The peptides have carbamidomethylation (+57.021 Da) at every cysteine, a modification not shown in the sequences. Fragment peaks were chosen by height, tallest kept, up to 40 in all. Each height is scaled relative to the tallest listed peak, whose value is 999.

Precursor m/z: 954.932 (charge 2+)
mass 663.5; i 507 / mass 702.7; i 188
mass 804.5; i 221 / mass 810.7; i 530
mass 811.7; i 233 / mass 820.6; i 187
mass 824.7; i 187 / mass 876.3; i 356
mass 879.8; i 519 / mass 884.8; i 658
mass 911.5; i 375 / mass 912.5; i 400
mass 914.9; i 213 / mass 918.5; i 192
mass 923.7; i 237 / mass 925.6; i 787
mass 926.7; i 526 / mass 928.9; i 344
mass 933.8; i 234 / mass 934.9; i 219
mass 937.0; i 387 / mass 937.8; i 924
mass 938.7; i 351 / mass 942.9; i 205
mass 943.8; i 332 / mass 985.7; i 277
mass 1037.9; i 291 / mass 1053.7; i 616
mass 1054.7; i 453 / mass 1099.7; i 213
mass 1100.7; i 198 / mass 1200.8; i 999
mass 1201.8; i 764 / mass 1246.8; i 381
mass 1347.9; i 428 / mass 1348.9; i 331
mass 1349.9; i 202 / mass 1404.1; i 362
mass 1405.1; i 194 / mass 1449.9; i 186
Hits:
* ASSQSTFFQDFGNAM(+15.99)VR (0.90)
Mods: oxidation on M15
Theoretical neutral mass: 1907.8472 Da
Precursor neutral mass: 1907.849 Da
Peptide ends: one end was not made by the enzyme
Peak identities: 663.5 is y(6) | 810.7 is y(7) | 811.7 is y(7) 13C | 876.3 is y(15)²⁺ | 925.6 is y(8) | 926.7 is y(8) 13C | 1053.7 is y(9) | 1054.7 is y(9) 13C | 1099.7 is b(10) | 1200.8 is y(10) | 1201.8 is y(10) 13C | 1246.8 is b(11) | 1347.9 is y(11) | 1348.9 is y(11) 13C

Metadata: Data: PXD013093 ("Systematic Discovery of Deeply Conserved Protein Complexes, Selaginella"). The analysed material came from Selaginella moellendorffii. Conditions of this sample: run type: fraction series; material: green tissue; extract: native protein extract, size exclusion chromatography; fraction: SEC fraction 30. Cleaved with trypsin. The mass spectrometer used for acquisition was Orbitrap Fusion Lumos. Fragments were measured at unit resolution, so match them within 0.5 m/z.